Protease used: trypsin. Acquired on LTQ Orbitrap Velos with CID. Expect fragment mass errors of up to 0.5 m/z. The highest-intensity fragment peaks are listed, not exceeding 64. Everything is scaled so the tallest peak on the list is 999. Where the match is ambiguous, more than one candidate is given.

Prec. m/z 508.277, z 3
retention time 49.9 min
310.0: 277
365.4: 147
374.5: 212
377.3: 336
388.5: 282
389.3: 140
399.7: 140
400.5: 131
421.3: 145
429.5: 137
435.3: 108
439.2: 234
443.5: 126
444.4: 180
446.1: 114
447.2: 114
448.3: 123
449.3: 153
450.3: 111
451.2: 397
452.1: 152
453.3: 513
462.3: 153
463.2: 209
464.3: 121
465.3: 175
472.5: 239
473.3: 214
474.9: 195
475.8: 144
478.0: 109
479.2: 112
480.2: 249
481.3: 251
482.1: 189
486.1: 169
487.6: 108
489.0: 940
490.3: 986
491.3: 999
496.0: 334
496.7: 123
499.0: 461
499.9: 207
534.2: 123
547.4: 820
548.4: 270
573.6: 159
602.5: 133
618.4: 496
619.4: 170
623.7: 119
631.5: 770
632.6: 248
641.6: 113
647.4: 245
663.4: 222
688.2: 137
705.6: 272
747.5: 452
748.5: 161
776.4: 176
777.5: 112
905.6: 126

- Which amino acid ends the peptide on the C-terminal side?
  K, that is, lysine.

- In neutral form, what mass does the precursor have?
  1521.809 Da, from (m/z − 1.00728) × 3.

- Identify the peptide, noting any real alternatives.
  {"IKEYLEEAGLMVK": 0.99}

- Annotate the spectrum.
  310.0 y6++
374.5 y7++
377.3 y3+
453.3 b7++
489.0 b8++
490.3 y4+
534.2 b4+
547.4 y5+
548.4 y5+ iso1
618.4 y6+
619.4 y6+ iso1
641.6 y11++
647.4 b5+
705.6 y12++
747.5 y7+
748.5 y7+ iso1
776.4 b6+
777.5 b6+ iso1
905.6 b7+

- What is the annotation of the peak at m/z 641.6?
  Peak m/z 641.6 -> y11++: the last 11 residues (EYLEEAGLMVK), charge 2+.

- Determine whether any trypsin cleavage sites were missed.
  1 left uncut: after K2.